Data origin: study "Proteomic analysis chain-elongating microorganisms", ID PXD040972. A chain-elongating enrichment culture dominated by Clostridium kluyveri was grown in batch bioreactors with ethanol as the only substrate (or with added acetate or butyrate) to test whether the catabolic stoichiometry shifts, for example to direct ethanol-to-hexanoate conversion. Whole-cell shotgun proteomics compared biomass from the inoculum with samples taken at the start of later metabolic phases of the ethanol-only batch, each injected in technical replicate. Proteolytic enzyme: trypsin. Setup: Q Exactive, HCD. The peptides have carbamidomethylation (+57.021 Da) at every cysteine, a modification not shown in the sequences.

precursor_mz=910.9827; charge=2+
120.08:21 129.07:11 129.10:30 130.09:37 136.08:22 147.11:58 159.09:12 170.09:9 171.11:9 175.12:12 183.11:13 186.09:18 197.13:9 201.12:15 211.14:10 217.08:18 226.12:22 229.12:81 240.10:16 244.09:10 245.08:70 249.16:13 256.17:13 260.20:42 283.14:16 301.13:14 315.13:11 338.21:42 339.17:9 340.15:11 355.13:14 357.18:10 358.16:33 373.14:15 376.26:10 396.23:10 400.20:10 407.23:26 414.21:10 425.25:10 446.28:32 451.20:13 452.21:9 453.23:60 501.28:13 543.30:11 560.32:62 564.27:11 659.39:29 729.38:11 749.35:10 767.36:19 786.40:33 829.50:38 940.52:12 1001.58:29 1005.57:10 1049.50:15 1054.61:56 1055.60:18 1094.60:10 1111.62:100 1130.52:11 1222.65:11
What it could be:
  [Gln->pyro-Glu]-QILDEQGPQGLVNWIK - confident
Modifications: cyclisation to pyroglutamate on the N-terminus
Chemical formula: C83H129N21O25
Precursor error: +2.2 ppm
Bonds covered: 11 of 15
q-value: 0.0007
Precursor neutral mass: 1819.951 Da
Residues whose order the peaks leave open: Q1-L3, E5-Q6, P8-Q9
Ion assignments: 147.11: y1 | 260.20: y2 | 446.28: y3 | 560.32: y4 | 659.39: y5 | 829.50: y7 | 1054.61: y9 | 1111.62: y10 | 338.21: b3 | 453.23: b4 | 767.36: b7 | 1049.50: b10 | 129.10: y1-18 | 130.09: y1-17 | 543.30: y4-17 | 940.52: y8-17 | 1094.60: y10-17 | 1222.65: y11-17 | 564.27: b5-18 | 749.35: b7-18 | 197.13: a2 | 171.11: GL internal | 186.09: QG internal | 201.12: LD-28 internal | 217.08: DE-28 internal | 226.12: PQ internal | 229.12: LD internal | 245.08: DE internal | 283.14: QGP internal | 315.13: EQG internal | 340.15: LDE-18 internal | 355.13: DEQ-18 internal | 358.16: LDE internal | 373.14: DEQ internal | 396.23: PQGL internal | 400.20: VNW internal | 414.21: NWI internal | 159.09: Imm-W